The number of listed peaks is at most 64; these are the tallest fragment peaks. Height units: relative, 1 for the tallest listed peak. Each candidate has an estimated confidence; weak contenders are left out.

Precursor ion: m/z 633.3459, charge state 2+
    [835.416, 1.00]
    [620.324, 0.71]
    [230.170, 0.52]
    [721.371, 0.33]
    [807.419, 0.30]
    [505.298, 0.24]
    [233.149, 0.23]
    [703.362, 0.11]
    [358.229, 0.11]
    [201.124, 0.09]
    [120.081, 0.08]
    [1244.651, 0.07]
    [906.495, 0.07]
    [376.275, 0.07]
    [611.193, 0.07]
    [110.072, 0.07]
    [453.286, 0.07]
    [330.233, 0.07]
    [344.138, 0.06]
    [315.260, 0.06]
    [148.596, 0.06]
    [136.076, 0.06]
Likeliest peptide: (tmt)-GAFDTNVVTL [very high]
Molecular formula: C54[13C]4H93N12[15N]O18
Calculated monoisotopic mass: 1264.6866 Da
Precursor mass error: -7.4 ppm
Matched intensity: 85%
Bond coverage: 6 of 9
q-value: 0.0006
Source protein: Fructose-1,6-bisphosphatase 1 (fbp1b, Q7T337)
Position in protein: 5-14
Taxon: Danio rerio
Observed mass: 1264.677 Da
Specificity: one end was not made by the enzyme
Order taken from the database: G1-A2, T9-L10
Peak identities: b(6) 835.42; b(4) 620.32; intact tag 230.17; b(5) 721.37; a(6) 807.42; b(3) 505.30; y(2) 233.15; b(5)-H2O 703.36; b(2) 358.23; int(VT) 201.12; imm F 120.08; a(2) 330.23

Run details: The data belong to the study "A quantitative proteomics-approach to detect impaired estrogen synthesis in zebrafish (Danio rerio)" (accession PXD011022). Sample: Danio rerio. Conditions of this sample: material: liver; time: 21 days exposure. Proteins were proteolysed with trypsin. Mass spectrometer used: Q Exactive.